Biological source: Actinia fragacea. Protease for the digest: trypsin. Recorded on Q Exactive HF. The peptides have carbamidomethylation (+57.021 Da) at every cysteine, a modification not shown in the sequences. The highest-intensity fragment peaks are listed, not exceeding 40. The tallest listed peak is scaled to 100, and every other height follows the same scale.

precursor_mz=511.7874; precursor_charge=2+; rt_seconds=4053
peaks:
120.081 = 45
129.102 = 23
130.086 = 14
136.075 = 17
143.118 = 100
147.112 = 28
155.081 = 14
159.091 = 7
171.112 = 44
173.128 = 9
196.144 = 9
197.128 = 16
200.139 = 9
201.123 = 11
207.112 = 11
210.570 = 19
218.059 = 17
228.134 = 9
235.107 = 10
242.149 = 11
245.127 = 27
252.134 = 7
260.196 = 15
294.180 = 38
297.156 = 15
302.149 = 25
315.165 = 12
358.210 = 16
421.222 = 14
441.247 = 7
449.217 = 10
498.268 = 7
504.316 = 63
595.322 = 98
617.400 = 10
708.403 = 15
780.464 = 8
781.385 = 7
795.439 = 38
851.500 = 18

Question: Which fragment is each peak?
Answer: 147.11 = y1 +K | 294.18 = y2 +F | 441.25 = y3 +F | 498.27 = y4 +G | 595.32 = y5 +P | 708.40 = y6 +L | 795.44 = y7 +S | 228.13 = b3 +GGI | 315.17 = b4 +S | 129.10 = y1-H2O | 130.09 = y1-NH3 | 297.16 = b4-H2O | 200.14 = a3 | 302.15 = PGF internal | 449.22 = PGFF internal | 120.08 = imm F

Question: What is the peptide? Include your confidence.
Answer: GGISLPGFFK
Posterior probability: 0.99
Next best: none

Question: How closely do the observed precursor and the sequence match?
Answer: +0.6 ppm, based on a calculated m/z of 511.7871.

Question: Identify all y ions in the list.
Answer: y1, y2, y3, y4, y5, y6 and y7.